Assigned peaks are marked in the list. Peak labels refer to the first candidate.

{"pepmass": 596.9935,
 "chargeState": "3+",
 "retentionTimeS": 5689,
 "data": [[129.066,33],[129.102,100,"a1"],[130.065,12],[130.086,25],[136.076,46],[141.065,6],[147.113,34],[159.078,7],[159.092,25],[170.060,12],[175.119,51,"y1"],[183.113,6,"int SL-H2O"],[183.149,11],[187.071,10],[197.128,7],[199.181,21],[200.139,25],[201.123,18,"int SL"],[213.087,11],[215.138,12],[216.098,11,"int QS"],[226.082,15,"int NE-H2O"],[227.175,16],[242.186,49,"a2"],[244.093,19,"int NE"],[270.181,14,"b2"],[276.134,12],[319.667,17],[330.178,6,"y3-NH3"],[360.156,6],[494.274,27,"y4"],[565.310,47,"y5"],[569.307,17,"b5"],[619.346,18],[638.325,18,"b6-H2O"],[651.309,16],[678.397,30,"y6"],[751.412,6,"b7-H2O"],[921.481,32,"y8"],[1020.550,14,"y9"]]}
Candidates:
1) [Carbamidomethyl]-VIGNQSLVNELAFTAR [0.65]
Precursor neutral mass: 1787.959 Da

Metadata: Biological source: Homo sapiens. Sample conditions: strain: HBLAK; material: cultured cells; genotype: empty vector control; health: benign urothelial; medium: CnT-Prime epithelial culture medium. The protease here was trypsin. Which instrument and fragmentation? Q Exactive and HCD.